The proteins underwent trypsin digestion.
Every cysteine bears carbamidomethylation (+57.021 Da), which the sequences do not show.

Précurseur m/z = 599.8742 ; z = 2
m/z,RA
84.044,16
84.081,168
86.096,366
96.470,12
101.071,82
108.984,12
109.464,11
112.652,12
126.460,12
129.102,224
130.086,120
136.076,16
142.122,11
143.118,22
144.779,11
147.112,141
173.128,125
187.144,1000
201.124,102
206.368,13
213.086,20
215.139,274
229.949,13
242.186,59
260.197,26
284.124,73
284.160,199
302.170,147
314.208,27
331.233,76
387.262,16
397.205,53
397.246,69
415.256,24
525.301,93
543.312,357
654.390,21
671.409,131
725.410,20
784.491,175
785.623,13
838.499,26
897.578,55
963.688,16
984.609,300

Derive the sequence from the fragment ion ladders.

The precursor has m/z 599.8742 and charge 2+, which gives a neutral mass of 1197.734 Da.

y ladder (C-terminus first), start = water + proton (19.018):
y1 147.112: +128.094 = K
y2 260.197: +113.085 = L/I
y3 331.233: +71.036 = A
y5 543.312: +212.079 = a gap (could be D + P, in either order)
y6 671.409: +128.097 = K
y7 784.491: +113.082 = L/I
y8 897.578: +113.087 = L/I
y9 984.609: +87.031 = S
Spacing between the final y ion and MH+: 214.13 = a gap (could be L/I + T, in either order)

b series | from N-terminus | start H+ (1.007):
b2 215.139: +214.132 = a gap (could be L/I + T, in either order)
b3 302.170: +87.031 = S
b4 415.256: +113.086 = L/I

Together the steps give [214.132 Da]SLLK[212.079 Da]ALK, with each open stretch written as its mass. L stands for leucine or isoleucine, which have the same mass.

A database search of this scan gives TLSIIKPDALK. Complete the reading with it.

- TL: calculated 214.132, observed 214.132
- PD: calculated 212.080, observed 212.079
Total: 1197.733 Da calculated, 1197.734 Da from the precursor.

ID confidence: 99%
Ion assignments: 187.144 = a2 | 86.096 = imm(L/I) | 543.312 = y5 | 984.609 = y9 | 215.139 = b2 | 129.102 = y1-H2O | 284.160 = b3-H2O | 784.491 = y7 | 84.081 = imm(K-NH3) | 302.170 = b3 | 147.112 = y1 | 671.409 = y6 | 173.128 = internal LS-CO | 130.086 = y1-NH3 | 201.124 = internal LS | 525.301 = y5-H2O | 331.233 = y3 | 284.124 = internal PDA | 397.246 = b4-H2O | 242.186 = y2-H2O | 897.578 = y8 | 397.205 = internal PDAL | 314.208 = y3-NH3 | 260.197 = y2 | 415.256 = b4 | 213.086 = internal PD | 387.262 = a4